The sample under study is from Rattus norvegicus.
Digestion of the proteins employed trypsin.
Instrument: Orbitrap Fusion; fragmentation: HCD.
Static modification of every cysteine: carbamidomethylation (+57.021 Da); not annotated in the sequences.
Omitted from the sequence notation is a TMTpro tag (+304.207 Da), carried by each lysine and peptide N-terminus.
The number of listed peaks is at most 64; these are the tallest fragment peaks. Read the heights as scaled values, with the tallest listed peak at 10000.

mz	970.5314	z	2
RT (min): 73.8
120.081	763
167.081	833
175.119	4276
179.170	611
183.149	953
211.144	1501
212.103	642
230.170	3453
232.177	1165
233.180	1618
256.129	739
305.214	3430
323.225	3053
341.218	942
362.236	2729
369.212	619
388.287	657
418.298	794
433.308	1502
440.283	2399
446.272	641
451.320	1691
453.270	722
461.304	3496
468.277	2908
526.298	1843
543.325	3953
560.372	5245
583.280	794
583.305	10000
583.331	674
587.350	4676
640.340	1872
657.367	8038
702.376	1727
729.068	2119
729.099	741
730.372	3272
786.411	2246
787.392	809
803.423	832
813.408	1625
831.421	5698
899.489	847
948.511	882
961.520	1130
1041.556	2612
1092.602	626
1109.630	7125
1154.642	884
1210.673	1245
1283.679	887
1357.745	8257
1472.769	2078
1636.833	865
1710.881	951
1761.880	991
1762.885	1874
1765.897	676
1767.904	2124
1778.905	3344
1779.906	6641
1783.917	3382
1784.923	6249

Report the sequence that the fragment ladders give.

For precursor m/z 970.5314 and charge 2+: neutral mass 1939.048 Da.

The y series goes from the C-terminus, and its starting value is water plus a proton (19.018):
y1 175.119: +156.101 = R
y? 446.272: +271.153 = a gap (residues unknown)
y? 543.325: +97.053 = P
y? 657.367: +114.042 = N
y? 786.411: +129.044 = E
y? 899.489: +113.078 = L/I
y? 1109.630: +210.141 = a gap (could be L/I + P, in either order)
y? 1210.673: +101.043 = T
y? 1357.745: +147.072 = F
y? 1472.769: +115.024 = D
Spacing between the final y ion and MH+: 467.29 = Y with the terminal +304.21

b-ion series, N-terminus onward, starting at 1.007 (a proton):
b1 468.277: +467.270 = Y with the terminal +304.21
b2 583.305: +115.028 = D
b3 730.372: +147.067 = F
b4 831.421: +101.049 = T
b6 1041.556: +210.135 = a gap (could be L/I + P, in either order)
b7 1154.642: +113.086 = L/I
b8 1283.679: +129.037 = E

Putting the steps together: YDFT(210.135 Da)LENP(271.153 Da)R. This is not a full sequence. Leu and Ile weigh the same, so both are written L.

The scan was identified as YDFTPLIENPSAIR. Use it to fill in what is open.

- PL: calculated 210.137, observed 210.135
- SAI: calculated 271.153, observed 271.153
Total: 1939.038 Da calculated, 1939.048 Da from the precursor.

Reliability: high, 90%
Ions assigned: 583.31 b2; 1357.75 y12; 657.37 y6; 1109.63 y10; 831.42 b4; 175.12 y1; 543.33 y5; 305.21 intact tag; 730.37 b3; 468.28 b1; 1041.56 b6; 440.28 a1; 786.41 y7; 1472.77 y13; 640.34 y6-NH3; 526.30 y5-NH3; 702.38 a3; 813.41 b4-H2O; 211.14 internal PL; 1210.67 y11; 961.52 precursor-H2O^2; 183.15 internal PL-CO; 1283.68 b8; 1154.64 b7; 899.49 y8; 803.42 a4; 120.08 imm. F; 256.13 internal PSA; 453.27 internal PLIE; 212.10 internal NP; 446.27 y4; 1092.60 y10-NH3; 369.21 internal PSAI